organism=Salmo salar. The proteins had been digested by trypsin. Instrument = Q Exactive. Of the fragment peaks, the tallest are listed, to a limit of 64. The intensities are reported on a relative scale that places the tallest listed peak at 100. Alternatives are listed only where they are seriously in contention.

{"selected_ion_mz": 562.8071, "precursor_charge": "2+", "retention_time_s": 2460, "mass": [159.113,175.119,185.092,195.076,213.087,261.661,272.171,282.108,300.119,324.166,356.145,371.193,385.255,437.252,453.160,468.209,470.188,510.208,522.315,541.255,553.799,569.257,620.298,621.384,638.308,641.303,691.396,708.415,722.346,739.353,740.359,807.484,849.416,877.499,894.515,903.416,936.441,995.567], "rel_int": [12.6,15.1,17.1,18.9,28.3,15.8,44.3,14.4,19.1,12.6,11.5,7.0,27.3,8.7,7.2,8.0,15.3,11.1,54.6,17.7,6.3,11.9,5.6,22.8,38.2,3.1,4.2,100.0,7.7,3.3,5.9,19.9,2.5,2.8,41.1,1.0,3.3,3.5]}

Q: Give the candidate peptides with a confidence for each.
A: {"ETSVSVHLPR": 0.99}

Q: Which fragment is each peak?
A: y1 (175.119), b2-H2O (213.087), y2 (272.171), b3-H2O (300.119), internal SVH (324.166), y3 (385.255), internal SVHL (437.252), y4 (522.315), prec-H2O^2 (553.799), y5 (621.384), y6 (708.415), b7-H2O (722.346), b7 (740.359), y7 (807.484), y8 (894.515), y9 (995.567)
Probable second peptide in the scan: NPEEVPDYTPPC[Carbamidomethyl]HK/3 at m/z 561.59, with b4 (470.188), y4 (541.255), b5 (569.257), y5 (638.308), y6 (739.353)